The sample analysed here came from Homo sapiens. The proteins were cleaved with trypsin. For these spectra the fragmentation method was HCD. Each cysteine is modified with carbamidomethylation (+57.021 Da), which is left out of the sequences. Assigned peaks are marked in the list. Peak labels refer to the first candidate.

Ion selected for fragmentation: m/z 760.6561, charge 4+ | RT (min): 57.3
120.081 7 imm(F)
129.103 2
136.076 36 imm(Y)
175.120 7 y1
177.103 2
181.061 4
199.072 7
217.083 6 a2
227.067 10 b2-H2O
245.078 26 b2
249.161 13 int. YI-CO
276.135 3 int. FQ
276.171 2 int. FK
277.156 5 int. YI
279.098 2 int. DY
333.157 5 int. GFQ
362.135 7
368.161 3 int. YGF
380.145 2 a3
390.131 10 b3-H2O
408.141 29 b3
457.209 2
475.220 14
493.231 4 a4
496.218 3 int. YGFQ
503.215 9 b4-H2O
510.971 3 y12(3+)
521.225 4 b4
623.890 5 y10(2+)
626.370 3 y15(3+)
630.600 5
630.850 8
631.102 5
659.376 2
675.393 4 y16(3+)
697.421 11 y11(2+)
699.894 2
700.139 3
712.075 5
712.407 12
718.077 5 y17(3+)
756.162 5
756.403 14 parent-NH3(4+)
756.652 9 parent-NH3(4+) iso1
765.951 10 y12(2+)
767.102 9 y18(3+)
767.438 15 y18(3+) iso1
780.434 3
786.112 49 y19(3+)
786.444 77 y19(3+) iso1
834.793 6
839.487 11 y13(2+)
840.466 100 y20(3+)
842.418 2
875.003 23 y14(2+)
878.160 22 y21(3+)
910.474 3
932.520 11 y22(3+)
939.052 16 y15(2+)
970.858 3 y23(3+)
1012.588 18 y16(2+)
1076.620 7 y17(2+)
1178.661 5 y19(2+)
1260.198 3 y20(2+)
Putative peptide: EDYIYGFQFKAFHFYLTRALQLLR 0.99
Monoisotopic mass: 3038.5807 Da | Precursor error: +4.8 ppm | Intensity explained: 86% | Bond coverage: 15 of 23 | Organism: Homo sapiens